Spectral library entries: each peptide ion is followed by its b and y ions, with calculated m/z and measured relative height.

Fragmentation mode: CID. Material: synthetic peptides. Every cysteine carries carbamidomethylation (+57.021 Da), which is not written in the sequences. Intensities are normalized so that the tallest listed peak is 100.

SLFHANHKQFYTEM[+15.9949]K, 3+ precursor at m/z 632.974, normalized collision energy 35
201.123 7 b2
212.099 2 y3++
243.129 2 b4++
294.148 22 y2
335.669 1 b6++
344.155 3 y5++
348.192 5 b3
404.198 5 b7++
423.191 6 y3
468.246 42 b8++
481.718 5 y7++
485.251 14 b4
524.238 24 y4
532.275 37 b9++
545.766 45 y8++
556.288 16 b5
605.809 100 b10++
614.295 28 y9++
670.331 11 b6
671.316 24 y10++
687.302 31 y5
687.341 31 b11++
706.835 47 y11++
737.865 18 b12++
775.364 79 y12++
802.386 92 b13++
807.390 27 b7
834.370 37 y6
848.899 81 y13++
875.904 23 b14++
905.441 3 y14++
935.485 9 b8
962.429 25 y7
1063.543 1 b9
1090.524 4 y8
1210.612 1 b10
1227.583 1 y9
1341.626 1 y10
1373.675 1 b11
1412.663 1 y11

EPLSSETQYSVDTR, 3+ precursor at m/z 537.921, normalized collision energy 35
175.119 6 y1
227.103 3 b2
245.635 2 y4++
276.167 7 y2
289.151 7 y5++
340.187 3 b3
370.682 16 y6++
391.194 46 y3
427.219 24 b4
485.235 12 y8++
490.262 34 y4
514.251 17 b5
549.757 9 y9++
577.294 45 y5
593.273 56 y10++
636.789 100 y11++
643.293 7 b6
693.331 24 y12++
740.357 28 y6
741.857 21 y13++
744.341 5 b7
868.416 1 y7
872.400 23 b8
1035.463 4 b9
1122.495 1 b10

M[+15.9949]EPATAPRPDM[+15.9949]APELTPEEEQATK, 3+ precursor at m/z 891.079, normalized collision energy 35
277.085 3 b2
353.174 1 y6++
374.138 1 b3
445.175 1 b4
447.256 1 y4
466.222 3 y8++
484.237 1 b9++
516.746 2 y9++
546.223 2 b5
573.288 1 y10++
576.299 1 y5
615.268 1 b11++
617.260 3 b6
637.809 1 y11++
650.787 1 b12++
686.336 7 y12++
699.313 2 b13++
705.341 2 y6
714.313 1 b7
721.854 1 y13++
763.834 5 b14++
795.372 1 y14++
820.376 10 b15++
834.384 2 y7
852.885 2 y15++
870.414 10 b8
870.900 18 b16++
901.412 1 y16++
919.427 1 b17++
931.437 29 y8
1027.989 23 y18++
1032.484 10 y9
1048.469 1 b19++
1063.507 13 y19++
1082.494 2 b10
1112.990 1 b20++
1114.031 13 y20++
1145.568 4 y10
1149.550 3 y21++
1177.020 1 b21++
1198.076 100 y22++
1212.538 1 b22++
1229.529 1 b11
1262.597 1 y23++
1263.062 1 b23++
1274.611 1 y11
1300.566 4 b12
1371.664 3 y12
1442.701 1 y13
1589.736 1 y14
1639.745 1 b15
1740.793 1 b16

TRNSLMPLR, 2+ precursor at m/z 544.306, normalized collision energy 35
175.119 30 y1
230.119 1 b4++
258.156 13 b2
288.203 5 y2
315.194 3 y5++
352.181 1 b6++
372.199 8 b3
385.256 44 y3
400.708 4 b7++
457.250 6 b8++
459.231 13 b4
493.782 20 y8++
516.296 100 y4
572.315 14 b5
629.380 22 y5
703.356 96 b6
716.412 34 y6
800.408 3 b7
830.455 74 y7
913.492 64 b8
986.556 1 y8

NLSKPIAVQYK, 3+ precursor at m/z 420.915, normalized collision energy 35
147.113 1 y1
219.621 1 y3++
228.134 9 b2
269.155 3 y4++
270.661 1 b5++
304.674 3 y5++
310.176 1 y2
315.166 1 b3
327.203 1 b6++
361.216 1 y6++
362.721 1 b7++
409.742 40 y7++
412.255 1 b8++
438.235 4 y3
443.261 1 b4
473.790 2 y8++
476.285 1 b9++
517.306 100 y9++
537.303 5 y4
540.314 1 b5
557.816 1 b10++
573.848 7 y10++
608.340 4 y5
653.398 1 b6
721.424 1 y6
724.435 1 b7
818.477 3 y7
823.504 1 b8
946.572 1 y8

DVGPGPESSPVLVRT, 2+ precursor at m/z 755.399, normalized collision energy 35
215.103 1 b2
272.124 1 b3
276.167 8 y2
369.177 1 b4
375.235 4 y3
386.240 1 y7++
426.198 2 b5
429.756 1 y8++
488.319 6 y4
494.277 1 y9++
523.251 1 b6
542.803 4 y10++
571.314 1 y11++
587.388 1 y5
619.841 65 y12++
648.351 100 y13++
652.294 2 b7
684.440 11 y6
695.870 9 b14++
697.886 2 y14++
739.326 2 b8
771.472 6 y7
826.358 3 b9
858.504 7 y8
923.411 1 b10
987.547 1 y9
1022.479 3 b11
1084.600 9 y10
1135.563 3 b12
1141.621 2 y11
1234.631 11 b13
1238.674 1 y12
1295.695 1 y13
1390.733 1 b14